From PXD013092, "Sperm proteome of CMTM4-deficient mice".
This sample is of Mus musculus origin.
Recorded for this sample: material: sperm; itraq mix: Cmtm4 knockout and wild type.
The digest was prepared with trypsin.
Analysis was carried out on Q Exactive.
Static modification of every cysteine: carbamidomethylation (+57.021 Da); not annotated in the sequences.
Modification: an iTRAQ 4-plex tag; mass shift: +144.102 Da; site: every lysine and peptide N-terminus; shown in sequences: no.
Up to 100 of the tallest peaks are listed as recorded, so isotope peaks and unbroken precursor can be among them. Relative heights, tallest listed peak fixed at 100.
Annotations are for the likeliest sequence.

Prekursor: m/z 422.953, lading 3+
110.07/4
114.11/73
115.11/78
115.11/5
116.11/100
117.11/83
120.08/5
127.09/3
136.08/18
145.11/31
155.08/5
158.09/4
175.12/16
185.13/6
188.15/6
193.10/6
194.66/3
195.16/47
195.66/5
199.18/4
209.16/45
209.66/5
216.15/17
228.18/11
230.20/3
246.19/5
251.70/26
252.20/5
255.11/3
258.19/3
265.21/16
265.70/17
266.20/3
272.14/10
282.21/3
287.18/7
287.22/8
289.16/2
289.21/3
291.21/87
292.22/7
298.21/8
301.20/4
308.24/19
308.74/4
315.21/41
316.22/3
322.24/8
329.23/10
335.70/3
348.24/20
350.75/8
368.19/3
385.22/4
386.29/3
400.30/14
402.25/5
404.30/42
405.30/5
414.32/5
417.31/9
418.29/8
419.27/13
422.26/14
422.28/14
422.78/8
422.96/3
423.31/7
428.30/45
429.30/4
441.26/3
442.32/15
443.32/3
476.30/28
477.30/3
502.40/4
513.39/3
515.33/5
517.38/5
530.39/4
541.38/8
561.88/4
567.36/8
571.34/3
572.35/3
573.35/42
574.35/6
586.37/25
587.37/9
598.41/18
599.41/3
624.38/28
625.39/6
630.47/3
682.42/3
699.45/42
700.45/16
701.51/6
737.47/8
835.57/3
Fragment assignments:
mz,ion
114.11,tag reporter
115.11,tag reporter
115.11,tag reporter
116.11,tag reporter
117.11,tag reporter
136.08,immonium Y
145.11,whole tag
209.16,b1++
209.66,b1++ iso1
265.70,b2++
266.20,b2++ iso1
291.21,y1+
292.22,y1+ iso1
322.24,b3++
350.75,b4++
386.29,y2-H2O+
404.30,y2+
405.30,y2+ iso1
417.31,b1+
422.96,prec+++
502.40,a2+
530.39,b2+
567.36,y3+
624.38,y4+
625.39,y4+ iso1
737.47,y5+
Best match: KILGYIK (confidence 50%); alternatively KLLGYLK (confidence 50%)